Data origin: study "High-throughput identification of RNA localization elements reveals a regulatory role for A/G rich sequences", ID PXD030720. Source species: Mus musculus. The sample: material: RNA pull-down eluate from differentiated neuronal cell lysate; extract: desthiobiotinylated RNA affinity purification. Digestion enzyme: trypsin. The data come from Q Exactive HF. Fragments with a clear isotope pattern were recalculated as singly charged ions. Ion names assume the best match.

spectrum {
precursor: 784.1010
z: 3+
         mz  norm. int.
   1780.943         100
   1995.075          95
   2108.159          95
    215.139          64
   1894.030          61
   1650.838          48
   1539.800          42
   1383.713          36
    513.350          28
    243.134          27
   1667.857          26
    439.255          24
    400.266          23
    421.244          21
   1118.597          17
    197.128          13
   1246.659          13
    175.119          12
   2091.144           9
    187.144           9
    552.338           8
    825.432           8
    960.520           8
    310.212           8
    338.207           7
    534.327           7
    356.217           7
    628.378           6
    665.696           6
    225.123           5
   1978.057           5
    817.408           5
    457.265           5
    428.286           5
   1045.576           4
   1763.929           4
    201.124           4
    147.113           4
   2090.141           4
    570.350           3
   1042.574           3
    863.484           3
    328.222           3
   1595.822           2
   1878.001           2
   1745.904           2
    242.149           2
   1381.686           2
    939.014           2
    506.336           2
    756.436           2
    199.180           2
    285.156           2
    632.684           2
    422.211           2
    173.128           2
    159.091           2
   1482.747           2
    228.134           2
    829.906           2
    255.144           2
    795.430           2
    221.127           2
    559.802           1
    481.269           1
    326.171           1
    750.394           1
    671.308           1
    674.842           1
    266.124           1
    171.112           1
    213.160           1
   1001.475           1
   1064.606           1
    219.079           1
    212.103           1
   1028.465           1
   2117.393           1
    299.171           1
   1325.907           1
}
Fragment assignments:
mz,ion
175.119,y1
400.266,y3
513.350,y4
628.378,y5
756.436,y6
960.520,y8
1118.597,y10
559.802,y10++
1246.659,y11
1383.713,y12
1539.800,y14
1667.857,y15
1780.943,y16
1894.030,y17
1995.075,y18
665.696,y18+++
2108.159,y19
243.134,b2
356.217,b3
457.265,b4
570.350,b5
1650.838,y15-NH3
825.432,y15-H2O++
1763.929,y16-NH3
1978.057,y18-NH3
2090.141,y19-H2O
2091.144,y19-NH3
1045.576,y19-H2O++
225.123,b2-H2O
338.207,b3-H2O
439.255,b4-H2O
552.338,b5-H2O
215.139,a2
328.222,a3
242.149,int LQ
266.124,int HQ
285.156,int QGV
299.171,int LQG
326.171,int DIP
422.211,int QGVH
Possible sequences:
1) EILTLLQGVHQGTGFQDIPKR | 99%
Formula: C105H172N30O31 | Calculated monoisotopic mass: 2349.2805 Da | Error: +0.3 ppm | Backbone bonds with an ion: 15 of 20 | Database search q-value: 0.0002 | Protein's organism: Mus musculus | Measured neutral mass: 2349.281 Da